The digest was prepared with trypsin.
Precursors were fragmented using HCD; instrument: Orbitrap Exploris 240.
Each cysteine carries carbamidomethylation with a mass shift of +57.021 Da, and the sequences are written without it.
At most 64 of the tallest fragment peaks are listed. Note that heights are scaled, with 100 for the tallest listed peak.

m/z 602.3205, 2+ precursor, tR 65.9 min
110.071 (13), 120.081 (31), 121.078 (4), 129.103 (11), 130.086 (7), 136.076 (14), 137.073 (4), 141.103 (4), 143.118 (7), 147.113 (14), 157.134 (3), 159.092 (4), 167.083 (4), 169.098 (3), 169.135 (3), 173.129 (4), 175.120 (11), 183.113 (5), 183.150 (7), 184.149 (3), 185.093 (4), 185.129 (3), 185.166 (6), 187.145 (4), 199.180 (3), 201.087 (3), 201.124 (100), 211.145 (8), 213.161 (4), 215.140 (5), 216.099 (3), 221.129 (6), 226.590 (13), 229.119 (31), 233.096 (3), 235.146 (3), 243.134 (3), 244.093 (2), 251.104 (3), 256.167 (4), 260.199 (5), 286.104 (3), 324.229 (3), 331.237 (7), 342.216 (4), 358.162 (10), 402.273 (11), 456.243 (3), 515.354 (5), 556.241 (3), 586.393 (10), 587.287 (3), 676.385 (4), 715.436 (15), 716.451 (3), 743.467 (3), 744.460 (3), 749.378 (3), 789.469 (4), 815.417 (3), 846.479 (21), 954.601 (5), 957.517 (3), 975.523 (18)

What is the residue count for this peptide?
Length: 11 residues.

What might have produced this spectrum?
1. DLEMEALAALK (99%)

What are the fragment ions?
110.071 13 none
120.081 31 none
121.078 4 none
129.103 11 y1-H2O
130.086 7 y1-NH3
136.076 14 none
137.073 4 none
141.103 4 none
143.118 7 none
147.113 14 y1
157.134 3 internal AL-CO
159.092 4 none
167.083 4 none
169.098 3 none
169.135 3 none
173.129 4 none
175.120 11 none
183.113 5 none
183.150 7 none
184.149 3 none
185.093 4 none
185.129 3 internal AL
185.166 6 none
187.145 4 none
199.180 3 none
201.087 3 internal EA
201.124 100 a2
211.145 8 none
213.161 4 none
215.140 5 internal LE-CO
216.099 3 none
221.129 6 none
226.590 13 none
229.119 31 b2
233.096 3 none
235.146 3 none
243.134 3 internal LE
244.093 2 none
251.104 3 none
256.167 4 internal ALA
260.199 5 y2
286.104 3 none
324.229 3 none
331.237 7 y3
342.216 4 none
358.162 10 b3
402.273 11 y4
456.243 3 none
515.354 5 y5
556.241 3 none
586.393 10 y6
587.287 3 none
676.385 4 none
715.436 15 y7
716.451 3 none
743.467 3 none
744.460 3 none
749.378 3 none
789.469 4 none
815.417 3 none
846.479 21 y8
954.601 5 none
957.517 3 y9-H2O
975.523 18 y9

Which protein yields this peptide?
Outer envelope protein 80, chloroplastic (OEP80, Q9C5J8), residues 181 to 191; it is shared, with other genes numbering 2.

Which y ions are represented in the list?
y1, y2, y3, y4, y5, y6, y7, y8 and y9.